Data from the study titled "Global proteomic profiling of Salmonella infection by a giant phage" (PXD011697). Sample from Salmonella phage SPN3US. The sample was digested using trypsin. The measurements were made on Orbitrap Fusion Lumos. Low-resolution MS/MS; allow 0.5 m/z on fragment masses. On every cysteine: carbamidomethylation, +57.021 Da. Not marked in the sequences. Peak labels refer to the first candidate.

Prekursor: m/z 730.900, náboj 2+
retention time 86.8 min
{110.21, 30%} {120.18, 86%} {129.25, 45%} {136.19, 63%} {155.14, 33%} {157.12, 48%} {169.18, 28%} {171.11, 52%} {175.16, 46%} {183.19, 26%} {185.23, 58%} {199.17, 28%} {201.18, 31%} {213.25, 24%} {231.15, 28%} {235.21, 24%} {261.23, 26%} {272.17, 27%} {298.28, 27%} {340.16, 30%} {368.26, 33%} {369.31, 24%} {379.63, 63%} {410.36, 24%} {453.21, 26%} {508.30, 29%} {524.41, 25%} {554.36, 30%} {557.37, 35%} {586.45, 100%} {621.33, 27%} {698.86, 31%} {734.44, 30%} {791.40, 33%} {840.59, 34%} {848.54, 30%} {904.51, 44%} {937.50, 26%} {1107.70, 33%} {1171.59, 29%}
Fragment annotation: 175.16 [y1], 508.30 [y3], 621.33 [y4], 734.44 [y5], 904.51 [y7], 453.21 [y7 2+], 1171.59 [y10], 586.45 [y10 2+], 557.37 [b6], 840.59 [b9], 157.12 [y1-H2O], 171.11 [b2-H2O], 272.17 [b3-H2O]
Candidate: TSTPGLGLLLWM[Oxidation]R [confident, 99%]
Modifications: oxidation on M12
Chemical formula: C66H109N17O18S
Explained intensity: 36%
Bonds covered: 6 of 12
Neutral mass: 1459.785 Da
Order not shown by the fragments: T1-T3, P4-L6, G7-L8, W11-M12